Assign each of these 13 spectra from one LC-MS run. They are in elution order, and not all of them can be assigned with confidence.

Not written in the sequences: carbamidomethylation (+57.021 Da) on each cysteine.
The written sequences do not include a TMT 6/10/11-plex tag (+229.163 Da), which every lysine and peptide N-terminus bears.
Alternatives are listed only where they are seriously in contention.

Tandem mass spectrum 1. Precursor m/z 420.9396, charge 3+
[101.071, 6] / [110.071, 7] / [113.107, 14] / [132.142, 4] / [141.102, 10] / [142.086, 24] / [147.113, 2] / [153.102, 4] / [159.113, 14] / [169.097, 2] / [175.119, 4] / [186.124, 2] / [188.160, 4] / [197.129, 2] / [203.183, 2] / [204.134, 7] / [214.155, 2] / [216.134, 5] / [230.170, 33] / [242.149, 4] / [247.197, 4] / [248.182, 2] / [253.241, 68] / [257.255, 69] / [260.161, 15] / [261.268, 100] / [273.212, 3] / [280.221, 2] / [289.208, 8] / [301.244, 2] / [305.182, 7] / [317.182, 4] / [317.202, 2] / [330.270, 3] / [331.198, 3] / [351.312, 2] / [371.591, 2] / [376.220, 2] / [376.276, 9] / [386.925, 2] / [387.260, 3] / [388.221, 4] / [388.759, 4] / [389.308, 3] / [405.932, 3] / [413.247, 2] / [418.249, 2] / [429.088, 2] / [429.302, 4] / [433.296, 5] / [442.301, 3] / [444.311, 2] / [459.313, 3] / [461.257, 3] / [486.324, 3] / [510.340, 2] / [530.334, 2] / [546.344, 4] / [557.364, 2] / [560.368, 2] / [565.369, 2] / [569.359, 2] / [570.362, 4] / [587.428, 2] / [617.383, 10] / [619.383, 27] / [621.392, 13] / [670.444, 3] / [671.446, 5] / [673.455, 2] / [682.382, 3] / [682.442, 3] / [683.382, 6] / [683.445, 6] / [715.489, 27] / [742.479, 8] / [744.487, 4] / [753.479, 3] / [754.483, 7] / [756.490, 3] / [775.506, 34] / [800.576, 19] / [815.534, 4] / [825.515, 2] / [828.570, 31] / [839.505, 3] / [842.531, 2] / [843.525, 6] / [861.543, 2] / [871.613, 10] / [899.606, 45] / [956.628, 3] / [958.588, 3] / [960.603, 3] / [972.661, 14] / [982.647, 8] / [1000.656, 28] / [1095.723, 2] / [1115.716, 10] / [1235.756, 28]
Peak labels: none made
Hits: no peptide assigned

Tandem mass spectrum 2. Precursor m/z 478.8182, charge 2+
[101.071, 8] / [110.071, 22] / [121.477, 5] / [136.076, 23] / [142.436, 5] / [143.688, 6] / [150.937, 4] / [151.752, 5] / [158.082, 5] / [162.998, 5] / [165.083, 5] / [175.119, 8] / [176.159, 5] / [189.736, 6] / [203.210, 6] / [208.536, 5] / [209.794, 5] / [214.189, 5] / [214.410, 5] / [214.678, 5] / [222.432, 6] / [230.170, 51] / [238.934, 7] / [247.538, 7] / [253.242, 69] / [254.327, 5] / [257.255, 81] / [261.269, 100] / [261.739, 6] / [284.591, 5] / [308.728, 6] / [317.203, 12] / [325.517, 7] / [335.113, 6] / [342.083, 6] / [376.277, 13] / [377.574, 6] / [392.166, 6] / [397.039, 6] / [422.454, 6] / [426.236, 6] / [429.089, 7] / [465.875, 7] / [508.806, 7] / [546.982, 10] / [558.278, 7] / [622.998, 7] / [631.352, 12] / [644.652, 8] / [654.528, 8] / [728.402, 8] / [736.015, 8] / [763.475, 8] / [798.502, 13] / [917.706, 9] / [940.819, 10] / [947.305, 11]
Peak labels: none made
Hits: no peptide assigned

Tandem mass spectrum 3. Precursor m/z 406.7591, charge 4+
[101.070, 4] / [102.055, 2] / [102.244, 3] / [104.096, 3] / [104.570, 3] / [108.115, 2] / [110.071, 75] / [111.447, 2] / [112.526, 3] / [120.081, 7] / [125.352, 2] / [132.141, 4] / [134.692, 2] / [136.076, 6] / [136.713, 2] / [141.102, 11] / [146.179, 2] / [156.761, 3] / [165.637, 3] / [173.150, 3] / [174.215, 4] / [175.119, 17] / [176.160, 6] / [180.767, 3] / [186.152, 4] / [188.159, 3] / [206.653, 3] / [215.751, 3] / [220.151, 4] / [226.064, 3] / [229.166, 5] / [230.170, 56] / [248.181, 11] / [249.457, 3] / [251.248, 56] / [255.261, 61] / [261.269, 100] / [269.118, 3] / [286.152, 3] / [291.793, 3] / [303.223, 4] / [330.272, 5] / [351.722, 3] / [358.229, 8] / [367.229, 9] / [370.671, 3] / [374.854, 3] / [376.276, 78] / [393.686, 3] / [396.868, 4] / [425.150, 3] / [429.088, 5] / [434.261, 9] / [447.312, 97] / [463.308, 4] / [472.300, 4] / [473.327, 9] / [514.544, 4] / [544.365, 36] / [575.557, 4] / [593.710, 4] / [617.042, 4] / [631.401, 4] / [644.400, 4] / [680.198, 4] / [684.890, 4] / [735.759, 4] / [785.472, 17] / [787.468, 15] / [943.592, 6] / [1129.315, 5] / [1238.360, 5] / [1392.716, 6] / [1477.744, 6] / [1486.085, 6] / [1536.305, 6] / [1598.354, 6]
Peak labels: Imm-Q (101.070) | Imm-H (110.071) | tag ion (230.170) | b1 (358.229) | y1 (376.276) | y2 (447.312) | b4^2+ (472.300) | y3 (544.365) | b4 (943.592)
Hits:
* QKLDHPAK (0.80)

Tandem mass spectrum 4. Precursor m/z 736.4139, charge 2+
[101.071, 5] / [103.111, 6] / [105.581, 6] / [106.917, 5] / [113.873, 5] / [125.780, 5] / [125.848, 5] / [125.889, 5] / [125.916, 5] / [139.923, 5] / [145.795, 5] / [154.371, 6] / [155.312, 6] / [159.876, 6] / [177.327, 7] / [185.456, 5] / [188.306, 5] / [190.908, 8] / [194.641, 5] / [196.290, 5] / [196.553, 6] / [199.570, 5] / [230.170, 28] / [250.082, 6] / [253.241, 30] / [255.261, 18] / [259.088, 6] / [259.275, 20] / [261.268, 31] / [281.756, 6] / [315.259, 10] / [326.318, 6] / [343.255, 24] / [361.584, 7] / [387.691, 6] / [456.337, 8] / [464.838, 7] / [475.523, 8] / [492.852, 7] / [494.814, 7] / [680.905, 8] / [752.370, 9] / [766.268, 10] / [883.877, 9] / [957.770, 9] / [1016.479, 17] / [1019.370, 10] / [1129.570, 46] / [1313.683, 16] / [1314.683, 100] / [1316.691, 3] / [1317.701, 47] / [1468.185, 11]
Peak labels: none made
Hits: unknown

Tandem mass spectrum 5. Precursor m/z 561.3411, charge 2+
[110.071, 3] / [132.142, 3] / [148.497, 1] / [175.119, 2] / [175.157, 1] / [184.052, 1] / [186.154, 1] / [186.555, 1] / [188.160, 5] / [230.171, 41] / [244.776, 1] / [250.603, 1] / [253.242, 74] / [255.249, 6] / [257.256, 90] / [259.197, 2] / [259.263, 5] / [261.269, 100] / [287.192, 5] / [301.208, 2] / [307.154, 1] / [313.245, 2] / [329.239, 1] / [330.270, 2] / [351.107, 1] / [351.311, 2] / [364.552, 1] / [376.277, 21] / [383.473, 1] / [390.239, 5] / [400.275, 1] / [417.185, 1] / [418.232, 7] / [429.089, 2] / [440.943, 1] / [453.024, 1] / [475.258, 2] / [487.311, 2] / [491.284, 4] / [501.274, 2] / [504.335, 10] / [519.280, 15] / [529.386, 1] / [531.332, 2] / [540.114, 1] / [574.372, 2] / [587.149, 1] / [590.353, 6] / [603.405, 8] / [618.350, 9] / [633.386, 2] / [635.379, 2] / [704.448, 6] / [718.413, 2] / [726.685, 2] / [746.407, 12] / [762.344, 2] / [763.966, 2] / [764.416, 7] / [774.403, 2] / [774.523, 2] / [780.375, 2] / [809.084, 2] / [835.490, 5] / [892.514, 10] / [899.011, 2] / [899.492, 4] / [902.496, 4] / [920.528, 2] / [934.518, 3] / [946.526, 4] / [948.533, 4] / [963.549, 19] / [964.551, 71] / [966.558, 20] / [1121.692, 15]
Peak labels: none made
Hits: unknown

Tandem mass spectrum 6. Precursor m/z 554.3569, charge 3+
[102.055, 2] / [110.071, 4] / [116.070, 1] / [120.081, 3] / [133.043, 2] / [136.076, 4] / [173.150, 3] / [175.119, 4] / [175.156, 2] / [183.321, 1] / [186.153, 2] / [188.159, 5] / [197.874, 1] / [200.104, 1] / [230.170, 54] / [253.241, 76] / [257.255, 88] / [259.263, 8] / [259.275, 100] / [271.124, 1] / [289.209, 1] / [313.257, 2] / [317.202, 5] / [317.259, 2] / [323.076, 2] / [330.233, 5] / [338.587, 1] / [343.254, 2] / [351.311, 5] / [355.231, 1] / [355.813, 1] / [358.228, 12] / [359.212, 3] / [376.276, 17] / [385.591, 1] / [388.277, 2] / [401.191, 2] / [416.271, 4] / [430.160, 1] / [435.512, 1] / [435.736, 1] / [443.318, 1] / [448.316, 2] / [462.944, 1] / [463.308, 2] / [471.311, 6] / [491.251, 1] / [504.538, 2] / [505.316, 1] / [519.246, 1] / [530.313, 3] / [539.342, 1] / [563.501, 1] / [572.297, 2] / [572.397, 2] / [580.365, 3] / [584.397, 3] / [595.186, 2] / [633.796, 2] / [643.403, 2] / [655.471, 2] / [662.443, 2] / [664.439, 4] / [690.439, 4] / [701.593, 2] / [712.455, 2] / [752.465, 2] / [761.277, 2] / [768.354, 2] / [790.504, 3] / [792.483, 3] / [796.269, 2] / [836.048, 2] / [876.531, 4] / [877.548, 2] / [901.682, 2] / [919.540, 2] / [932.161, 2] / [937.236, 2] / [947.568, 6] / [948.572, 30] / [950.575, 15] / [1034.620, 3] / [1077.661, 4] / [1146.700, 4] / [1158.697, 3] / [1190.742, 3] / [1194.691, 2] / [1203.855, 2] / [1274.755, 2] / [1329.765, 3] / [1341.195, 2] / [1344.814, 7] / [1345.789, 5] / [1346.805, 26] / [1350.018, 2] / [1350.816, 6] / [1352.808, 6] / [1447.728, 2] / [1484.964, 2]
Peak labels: Imm-E (102.055) | tag ion (230.170) | a1 (330.233) | b1 (358.228) | y1 (376.276) | a2 (443.318) | b2 (471.311) | y5^2+ (539.342) | b3 (584.397) | b7^2+ (643.403) | y5 (1077.661) | y6 (1190.742)
Hits:
* QLLTNEKK (0.35)
* QILQESKK (0.10)
Different peptides fit this precursor.

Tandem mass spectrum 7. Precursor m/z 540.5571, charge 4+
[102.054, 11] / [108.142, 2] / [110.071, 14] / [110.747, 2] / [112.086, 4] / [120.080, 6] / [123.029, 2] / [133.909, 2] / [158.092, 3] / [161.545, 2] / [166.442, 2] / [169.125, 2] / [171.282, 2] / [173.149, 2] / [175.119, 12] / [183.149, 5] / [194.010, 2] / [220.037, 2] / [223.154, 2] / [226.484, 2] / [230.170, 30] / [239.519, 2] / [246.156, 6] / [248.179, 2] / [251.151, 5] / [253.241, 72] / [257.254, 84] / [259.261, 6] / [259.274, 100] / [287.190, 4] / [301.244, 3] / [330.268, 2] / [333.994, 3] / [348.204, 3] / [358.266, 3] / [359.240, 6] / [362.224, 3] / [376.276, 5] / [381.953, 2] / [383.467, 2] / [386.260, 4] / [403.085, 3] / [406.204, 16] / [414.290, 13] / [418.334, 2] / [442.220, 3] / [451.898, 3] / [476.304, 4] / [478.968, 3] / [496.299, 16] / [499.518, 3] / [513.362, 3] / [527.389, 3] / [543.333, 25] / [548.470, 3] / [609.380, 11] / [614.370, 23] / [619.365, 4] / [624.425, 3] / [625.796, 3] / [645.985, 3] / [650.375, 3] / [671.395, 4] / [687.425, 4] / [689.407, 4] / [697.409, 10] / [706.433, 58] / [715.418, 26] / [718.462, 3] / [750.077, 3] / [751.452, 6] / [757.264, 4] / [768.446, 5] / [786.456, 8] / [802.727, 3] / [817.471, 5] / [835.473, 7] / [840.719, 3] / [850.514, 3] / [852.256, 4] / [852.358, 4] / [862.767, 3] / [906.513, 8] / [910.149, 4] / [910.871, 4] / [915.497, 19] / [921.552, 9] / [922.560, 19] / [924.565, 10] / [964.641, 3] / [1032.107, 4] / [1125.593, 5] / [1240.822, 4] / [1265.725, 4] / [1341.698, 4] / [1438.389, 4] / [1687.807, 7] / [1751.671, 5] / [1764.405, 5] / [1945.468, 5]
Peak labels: none made
Hits: unknown

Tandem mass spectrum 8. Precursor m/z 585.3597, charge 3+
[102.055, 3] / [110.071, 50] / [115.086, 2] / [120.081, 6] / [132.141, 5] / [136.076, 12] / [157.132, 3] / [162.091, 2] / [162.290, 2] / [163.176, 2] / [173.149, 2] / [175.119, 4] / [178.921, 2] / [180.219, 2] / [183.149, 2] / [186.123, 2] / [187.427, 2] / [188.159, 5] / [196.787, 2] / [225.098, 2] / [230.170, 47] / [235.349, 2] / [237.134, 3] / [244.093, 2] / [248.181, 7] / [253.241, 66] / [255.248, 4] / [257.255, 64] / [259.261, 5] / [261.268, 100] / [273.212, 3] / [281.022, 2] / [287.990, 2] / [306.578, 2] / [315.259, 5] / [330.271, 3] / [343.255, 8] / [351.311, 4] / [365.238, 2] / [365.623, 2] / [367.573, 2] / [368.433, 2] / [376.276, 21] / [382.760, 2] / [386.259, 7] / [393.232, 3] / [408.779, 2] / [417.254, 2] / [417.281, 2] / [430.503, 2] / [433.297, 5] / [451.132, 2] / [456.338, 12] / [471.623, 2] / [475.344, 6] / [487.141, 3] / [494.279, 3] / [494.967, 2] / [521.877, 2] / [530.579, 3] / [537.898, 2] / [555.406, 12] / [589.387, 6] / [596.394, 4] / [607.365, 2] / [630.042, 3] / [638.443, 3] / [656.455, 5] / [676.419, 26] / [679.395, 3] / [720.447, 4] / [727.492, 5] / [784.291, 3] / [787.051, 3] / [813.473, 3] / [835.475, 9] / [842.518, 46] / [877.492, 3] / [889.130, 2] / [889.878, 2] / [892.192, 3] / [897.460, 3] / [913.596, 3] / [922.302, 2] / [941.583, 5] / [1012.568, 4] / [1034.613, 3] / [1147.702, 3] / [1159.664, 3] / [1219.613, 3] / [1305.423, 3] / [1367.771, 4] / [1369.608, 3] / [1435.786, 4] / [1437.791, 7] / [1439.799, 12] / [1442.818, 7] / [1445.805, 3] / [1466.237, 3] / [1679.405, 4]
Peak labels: Imm-H (110.071) | tag ion (230.170) | a1 (315.259) | b1 (343.255) | y1 (376.276) | b2 (456.338) | y2 (475.344) | b3 (555.406) | y3 (589.387) | b4-18 (638.443) | b4 (656.455) | y4 (676.419) | b5 (727.492) | y5 (813.473) | b6 (842.518) | a7 (913.596) | b7 (941.583)
Hits:
* LLVTADVHSNVK (0.99)

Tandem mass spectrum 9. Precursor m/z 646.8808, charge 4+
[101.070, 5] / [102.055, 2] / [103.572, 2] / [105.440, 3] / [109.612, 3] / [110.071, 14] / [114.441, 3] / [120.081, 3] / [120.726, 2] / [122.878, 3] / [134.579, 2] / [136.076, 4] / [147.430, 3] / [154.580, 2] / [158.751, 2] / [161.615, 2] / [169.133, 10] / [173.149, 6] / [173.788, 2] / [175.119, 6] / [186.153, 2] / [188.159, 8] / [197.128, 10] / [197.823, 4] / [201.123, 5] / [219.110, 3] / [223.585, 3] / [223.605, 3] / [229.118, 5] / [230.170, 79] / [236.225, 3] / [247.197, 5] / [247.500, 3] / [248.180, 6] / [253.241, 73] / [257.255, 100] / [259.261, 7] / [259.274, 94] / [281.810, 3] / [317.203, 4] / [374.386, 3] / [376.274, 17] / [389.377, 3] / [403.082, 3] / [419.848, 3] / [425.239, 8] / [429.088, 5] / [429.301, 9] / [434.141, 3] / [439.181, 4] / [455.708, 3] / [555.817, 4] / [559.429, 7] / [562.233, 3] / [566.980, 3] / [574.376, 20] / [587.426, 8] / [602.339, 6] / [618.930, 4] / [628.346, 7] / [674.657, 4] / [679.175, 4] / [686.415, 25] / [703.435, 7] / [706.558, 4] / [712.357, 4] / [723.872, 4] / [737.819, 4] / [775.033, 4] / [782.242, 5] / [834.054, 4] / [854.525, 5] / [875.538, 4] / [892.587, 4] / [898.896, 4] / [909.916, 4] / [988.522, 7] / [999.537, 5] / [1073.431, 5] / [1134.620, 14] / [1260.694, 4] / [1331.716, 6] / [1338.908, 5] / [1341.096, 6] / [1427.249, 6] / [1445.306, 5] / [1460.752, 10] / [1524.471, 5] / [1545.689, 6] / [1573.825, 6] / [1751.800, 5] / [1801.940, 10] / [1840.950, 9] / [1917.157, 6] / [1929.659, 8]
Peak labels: Imm-Q (101.070) | Imm-E (102.055) | tag ion (230.170) | y1 (376.274) | a1 (559.429) | b1 (587.426) | y4-17 (686.415) | y4 (703.435) | y16^2+ (999.537) | y9 (1260.694) | y10 (1331.716) | y11 (1460.752) | y12 (1573.825) | y14 (1801.940)
Hits:
* KPVLDIEADSNQLGNRK (0.85)

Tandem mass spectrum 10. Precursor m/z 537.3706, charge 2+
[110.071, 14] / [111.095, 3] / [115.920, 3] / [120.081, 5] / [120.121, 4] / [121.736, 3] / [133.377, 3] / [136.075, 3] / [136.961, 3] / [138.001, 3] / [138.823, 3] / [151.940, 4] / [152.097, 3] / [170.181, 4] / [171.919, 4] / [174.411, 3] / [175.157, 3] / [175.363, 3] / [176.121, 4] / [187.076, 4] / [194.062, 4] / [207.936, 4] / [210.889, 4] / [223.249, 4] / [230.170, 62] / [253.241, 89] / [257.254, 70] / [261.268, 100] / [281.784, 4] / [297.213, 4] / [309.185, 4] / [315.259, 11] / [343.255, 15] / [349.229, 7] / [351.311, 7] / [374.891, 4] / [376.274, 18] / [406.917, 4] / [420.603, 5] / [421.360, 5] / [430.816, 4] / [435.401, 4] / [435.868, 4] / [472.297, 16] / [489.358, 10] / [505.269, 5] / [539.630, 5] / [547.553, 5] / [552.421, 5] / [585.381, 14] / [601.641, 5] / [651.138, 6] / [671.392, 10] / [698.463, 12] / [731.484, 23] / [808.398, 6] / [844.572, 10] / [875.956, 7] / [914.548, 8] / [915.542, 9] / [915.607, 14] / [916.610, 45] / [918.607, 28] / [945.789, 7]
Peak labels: none made
Hits: unidentified

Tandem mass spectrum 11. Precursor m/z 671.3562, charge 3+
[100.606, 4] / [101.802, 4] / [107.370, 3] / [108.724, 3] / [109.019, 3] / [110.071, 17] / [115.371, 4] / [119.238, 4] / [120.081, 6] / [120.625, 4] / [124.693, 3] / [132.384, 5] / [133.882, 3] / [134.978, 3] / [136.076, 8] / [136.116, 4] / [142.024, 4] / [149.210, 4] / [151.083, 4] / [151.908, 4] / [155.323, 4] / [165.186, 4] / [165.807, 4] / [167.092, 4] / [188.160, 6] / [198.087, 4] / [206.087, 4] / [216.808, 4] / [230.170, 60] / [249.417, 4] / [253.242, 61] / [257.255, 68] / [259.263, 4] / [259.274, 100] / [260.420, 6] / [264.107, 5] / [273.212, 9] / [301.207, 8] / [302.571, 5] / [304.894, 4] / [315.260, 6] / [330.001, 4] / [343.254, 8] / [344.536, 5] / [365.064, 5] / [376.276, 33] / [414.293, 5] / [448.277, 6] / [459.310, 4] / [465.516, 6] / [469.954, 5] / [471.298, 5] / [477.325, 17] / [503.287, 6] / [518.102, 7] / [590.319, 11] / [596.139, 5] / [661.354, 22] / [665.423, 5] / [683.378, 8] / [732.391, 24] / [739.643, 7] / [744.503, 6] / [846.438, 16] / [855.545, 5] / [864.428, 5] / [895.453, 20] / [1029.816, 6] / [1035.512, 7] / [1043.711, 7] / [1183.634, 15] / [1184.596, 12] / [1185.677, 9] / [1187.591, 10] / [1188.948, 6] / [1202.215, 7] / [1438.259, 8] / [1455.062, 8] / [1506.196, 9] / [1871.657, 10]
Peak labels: tag ion (230.170) | a1 (315.260) | b1 (343.254) | y1 (376.276) | y2-18 (459.310) | y2 (477.325) | b2 (503.287) | b3 (590.319) | b4 (661.354) | b5 (732.391) | b6 (846.438)
Hits:
* ICSAANTSLDCLTK (0.95)

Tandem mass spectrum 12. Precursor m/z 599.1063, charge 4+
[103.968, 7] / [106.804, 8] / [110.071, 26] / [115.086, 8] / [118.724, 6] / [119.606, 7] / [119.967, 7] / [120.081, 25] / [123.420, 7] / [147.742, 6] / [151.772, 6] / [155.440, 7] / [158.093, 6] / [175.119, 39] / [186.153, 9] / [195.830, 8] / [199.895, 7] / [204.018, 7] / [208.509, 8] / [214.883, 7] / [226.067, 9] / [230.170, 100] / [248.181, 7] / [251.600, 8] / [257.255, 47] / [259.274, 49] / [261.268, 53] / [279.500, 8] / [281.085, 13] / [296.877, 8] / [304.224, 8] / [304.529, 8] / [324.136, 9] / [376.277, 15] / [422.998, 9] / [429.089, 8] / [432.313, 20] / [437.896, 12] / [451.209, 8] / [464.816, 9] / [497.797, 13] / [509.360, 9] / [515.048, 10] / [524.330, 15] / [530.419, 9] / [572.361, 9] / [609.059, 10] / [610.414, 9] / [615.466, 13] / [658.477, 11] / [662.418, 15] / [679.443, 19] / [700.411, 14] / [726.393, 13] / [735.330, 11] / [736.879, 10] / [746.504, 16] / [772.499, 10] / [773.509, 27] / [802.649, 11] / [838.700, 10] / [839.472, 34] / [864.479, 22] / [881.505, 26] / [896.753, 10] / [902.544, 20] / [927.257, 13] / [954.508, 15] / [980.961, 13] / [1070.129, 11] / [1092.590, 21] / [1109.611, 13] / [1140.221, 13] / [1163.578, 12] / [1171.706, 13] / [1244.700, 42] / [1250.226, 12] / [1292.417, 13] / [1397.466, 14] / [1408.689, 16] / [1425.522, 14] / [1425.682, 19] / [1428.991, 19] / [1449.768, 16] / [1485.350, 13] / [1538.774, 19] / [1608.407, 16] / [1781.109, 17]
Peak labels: none made
Hits: unknown

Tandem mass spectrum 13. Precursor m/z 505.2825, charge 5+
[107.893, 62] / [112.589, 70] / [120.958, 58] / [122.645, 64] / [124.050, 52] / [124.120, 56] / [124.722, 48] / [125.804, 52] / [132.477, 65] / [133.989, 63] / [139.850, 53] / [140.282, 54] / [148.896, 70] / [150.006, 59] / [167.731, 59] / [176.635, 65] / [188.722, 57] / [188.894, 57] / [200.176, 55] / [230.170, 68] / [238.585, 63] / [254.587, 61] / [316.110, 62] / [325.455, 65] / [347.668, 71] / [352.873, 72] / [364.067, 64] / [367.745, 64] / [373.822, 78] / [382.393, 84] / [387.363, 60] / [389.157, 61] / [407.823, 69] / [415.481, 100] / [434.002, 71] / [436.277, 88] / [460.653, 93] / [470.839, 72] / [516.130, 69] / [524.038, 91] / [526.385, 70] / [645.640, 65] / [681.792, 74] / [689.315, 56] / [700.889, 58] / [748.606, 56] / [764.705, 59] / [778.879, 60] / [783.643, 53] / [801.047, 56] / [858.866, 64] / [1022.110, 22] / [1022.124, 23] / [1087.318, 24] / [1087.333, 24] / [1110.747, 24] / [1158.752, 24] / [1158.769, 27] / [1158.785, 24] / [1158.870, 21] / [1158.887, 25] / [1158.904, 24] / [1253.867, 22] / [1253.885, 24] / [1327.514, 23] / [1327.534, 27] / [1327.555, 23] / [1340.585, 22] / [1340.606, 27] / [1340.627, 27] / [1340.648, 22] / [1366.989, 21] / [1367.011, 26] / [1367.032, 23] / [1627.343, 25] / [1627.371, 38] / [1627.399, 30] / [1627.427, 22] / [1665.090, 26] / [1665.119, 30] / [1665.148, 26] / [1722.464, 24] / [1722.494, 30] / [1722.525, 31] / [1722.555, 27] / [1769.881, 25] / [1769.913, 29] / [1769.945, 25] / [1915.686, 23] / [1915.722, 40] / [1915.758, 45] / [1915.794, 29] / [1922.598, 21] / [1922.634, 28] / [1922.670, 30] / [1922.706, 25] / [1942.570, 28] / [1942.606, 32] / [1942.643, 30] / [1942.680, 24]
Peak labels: none made
Hits: unassigned

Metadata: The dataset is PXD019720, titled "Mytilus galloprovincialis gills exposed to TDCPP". Source species: Mytilus galloprovincialis. Conditions of this sample: run type: fraction series; material: gills; mixed conditions: control, solvent control (acetone) and TDCPP 10 µg/L at 7 and 28 days; extract: high pH reversed-phase peptide fraction; fraction: fraction 6. The peptides result from digestion with trypsin. MS/MS acquired on LTQ Orbitrap Elite.